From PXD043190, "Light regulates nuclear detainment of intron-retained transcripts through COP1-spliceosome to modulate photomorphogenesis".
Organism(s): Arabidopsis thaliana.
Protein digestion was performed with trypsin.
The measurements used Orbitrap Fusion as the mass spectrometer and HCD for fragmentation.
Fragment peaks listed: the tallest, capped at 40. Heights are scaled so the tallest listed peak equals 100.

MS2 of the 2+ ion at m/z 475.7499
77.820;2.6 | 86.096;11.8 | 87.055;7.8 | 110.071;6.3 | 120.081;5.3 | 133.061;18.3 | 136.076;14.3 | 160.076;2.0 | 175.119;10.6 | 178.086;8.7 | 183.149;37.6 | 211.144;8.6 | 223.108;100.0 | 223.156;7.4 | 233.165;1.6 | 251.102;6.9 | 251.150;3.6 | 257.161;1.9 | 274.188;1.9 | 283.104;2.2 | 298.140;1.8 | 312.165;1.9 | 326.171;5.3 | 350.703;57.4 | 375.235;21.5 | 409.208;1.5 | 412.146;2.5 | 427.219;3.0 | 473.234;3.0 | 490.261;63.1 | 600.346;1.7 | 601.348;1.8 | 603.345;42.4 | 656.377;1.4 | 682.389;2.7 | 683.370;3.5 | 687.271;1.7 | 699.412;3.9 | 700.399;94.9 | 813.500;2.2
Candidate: SYPIDTVR, very high
PTMs: none
Chemical formula: C42H67N11O14
Mass error: -1.7 ppm
Share of listed intensity explained: 85%
Bonds covered: 6 of 7
Stretches of unproven order: S1-Y2
Ion assignments: {"immonium L/I": 86.096, "immonium Y": 136.076, "y1": 175.119, "internal-PI-CO": 183.149, "internal-PI": 211.144, "a2": 223.108, "b2": 251.102, "y2-NH3": 257.161, "y2": 274.188, "internal-PID": 326.171, "y6++": 350.703, "y3": 375.235, "internal-PIDT": 427.219, "y4-NH3": 473.234, "y4": 490.261, "y5": 603.345, "y6-H2O": 682.389, "y6-NH3": 683.370, "y6": 700.399}